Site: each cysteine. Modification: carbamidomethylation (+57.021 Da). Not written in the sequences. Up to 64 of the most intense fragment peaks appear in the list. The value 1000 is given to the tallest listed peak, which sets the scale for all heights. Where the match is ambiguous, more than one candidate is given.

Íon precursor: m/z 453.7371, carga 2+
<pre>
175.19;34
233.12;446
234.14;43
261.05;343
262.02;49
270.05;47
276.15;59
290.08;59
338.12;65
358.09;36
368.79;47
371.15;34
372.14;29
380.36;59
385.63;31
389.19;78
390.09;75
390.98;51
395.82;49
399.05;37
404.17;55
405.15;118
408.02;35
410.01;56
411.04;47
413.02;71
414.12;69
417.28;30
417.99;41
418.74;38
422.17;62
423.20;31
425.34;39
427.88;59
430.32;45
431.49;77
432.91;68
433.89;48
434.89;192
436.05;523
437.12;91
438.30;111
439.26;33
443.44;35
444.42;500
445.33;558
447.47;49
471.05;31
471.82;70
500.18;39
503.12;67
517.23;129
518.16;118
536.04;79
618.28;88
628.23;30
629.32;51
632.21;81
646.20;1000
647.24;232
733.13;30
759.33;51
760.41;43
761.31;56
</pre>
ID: FLEQQNK - likely, 80%
Neutral mass: 905.460 Da
Assigned peaks:
<pre>
175.19;34 none
233.12;446 a(2)
234.14;43 none
261.05;343 y(2) or b(2)
262.02;49 none
270.05;47 none
276.15;59 none
290.08;59 none
338.12;65 none
358.09;36 none
368.79;47 none
371.15;34 none
372.14;29 none
380.36;59 none
385.63;31 none
389.19;78 y(3)
390.09;75 none
390.98;51 none
395.82;49 none
399.05;37 none
404.17;55 none
405.15;118 none
408.02;35 none
410.01;56 none
411.04;47 none
413.02;71 none
414.12;69 none
417.28;30 none
417.99;41 none
418.74;38 none
422.17;62 none
423.20;31 none
425.34;39 none
427.88;59 none
430.32;45 none
431.49;77 none
432.91;68 none
433.89;48 none
434.89;192 none
436.05;523 none
437.12;91 none
438.30;111 none
439.26;33 none
443.44;35 none
444.42;500 p-18^2
445.33;558 none
447.47;49 none
471.05;31 none
471.82;70 none
500.18;39 none
503.12;67 none
517.23;129 y(4)
518.16;118 none
536.04;79 none
618.28;88 a(5)
628.23;30 none
629.32;51 none
632.21;81 none
646.20;1000 y(5)
647.24;232 y(5) M+1
733.13;30 none
759.33;51 y(6)
760.41;43 none
761.31;56 none
</pre>

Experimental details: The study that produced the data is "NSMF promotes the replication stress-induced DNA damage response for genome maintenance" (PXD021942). Source organism: Homo sapiens. Enzyme used for proteolysis: trypsin. These are CID spectra acquired on Orbitrap Fusion Lumos. Low-resolution MS/MS; allow 0.5 m/z on fragment masses.